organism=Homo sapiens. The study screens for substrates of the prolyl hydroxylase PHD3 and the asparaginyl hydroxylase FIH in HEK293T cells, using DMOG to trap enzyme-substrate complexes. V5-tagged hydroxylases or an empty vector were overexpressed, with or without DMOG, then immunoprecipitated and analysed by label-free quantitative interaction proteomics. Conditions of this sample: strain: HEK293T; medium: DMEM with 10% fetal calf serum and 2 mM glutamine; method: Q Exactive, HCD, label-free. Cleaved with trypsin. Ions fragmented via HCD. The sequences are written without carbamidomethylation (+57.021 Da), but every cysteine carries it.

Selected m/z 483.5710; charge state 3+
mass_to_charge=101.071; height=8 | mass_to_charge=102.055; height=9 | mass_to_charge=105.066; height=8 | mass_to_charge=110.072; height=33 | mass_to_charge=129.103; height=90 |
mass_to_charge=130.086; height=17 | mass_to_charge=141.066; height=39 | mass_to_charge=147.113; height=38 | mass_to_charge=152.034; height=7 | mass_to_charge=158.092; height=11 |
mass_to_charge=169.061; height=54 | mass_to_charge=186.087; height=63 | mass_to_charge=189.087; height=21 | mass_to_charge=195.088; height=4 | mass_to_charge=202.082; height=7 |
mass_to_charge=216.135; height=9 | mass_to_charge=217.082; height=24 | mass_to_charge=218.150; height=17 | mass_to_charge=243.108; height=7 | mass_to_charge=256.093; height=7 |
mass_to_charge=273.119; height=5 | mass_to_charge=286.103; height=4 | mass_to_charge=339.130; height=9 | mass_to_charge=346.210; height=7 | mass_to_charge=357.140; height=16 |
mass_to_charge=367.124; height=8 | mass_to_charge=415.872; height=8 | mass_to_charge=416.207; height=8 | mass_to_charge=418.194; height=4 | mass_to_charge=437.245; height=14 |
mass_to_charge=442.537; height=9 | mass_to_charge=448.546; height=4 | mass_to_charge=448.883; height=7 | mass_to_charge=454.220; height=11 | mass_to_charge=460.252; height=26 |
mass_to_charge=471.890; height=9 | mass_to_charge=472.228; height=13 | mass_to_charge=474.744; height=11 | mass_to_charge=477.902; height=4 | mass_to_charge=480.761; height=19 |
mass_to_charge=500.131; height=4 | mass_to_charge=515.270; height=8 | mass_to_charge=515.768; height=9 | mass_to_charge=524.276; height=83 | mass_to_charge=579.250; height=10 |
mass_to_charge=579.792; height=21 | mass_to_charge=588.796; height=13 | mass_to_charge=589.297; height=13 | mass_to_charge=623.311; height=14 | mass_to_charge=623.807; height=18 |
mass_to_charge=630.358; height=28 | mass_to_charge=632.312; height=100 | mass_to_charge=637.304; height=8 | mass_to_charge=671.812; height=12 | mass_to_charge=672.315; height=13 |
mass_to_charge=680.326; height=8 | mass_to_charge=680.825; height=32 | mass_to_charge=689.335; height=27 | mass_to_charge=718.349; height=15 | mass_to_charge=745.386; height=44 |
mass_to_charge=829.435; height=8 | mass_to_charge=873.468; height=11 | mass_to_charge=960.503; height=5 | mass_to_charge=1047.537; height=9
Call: ANSESSKDGLNQAK
Posterior probability: 99%
Molecular formula: C57H97N19O25
Calculated mass: 1447.6903 Da
Precursor mass error: +0.6 ppm
Intensity explained: 76%
Source protein: Wings apart-like protein homolog (WAPL, Q7Z5K2)
Neutral mass: 1447.691 Da
Order not fixed by the main ion series: G9-L10
Peak annotations:
ion	m/z
y1	147.11
y2	218.15
y3	346.21
y4	460.25
y6	630.36
y7	745.39
y8	873.47
y8(2+)	437.25
y9	960.50
y9(2+)	480.76
y10	1047.54
y10(2+)	524.28
y11(2+)	588.80
y12(2+)	632.31
y13(2+)	689.34
b2	186.09
b3	273.12
y1-H2O	129.10
y1-NH3	130.09
y10-H2O(2+)	515.27
y10-NH3(2+)	515.77
y11-H2O(2+)	579.79
y12-H2O(2+)	623.31
y12-NH3(2+)	623.81
y13-H2O(2+)	680.33
y13-NH3(2+)	680.83
b2-NH3	169.06
b3-NH3	256.09
a2	158.09
prec-NH3(3+)	477.90
internal SE-CO	189.09
internal NS	202.08
internal SK	216.14
internal SE	217.08
internal NQ	243.11
internal SSKD	418.19
imm. Q	101.07
imm. E	102.06
y11(2+) iso1	589.30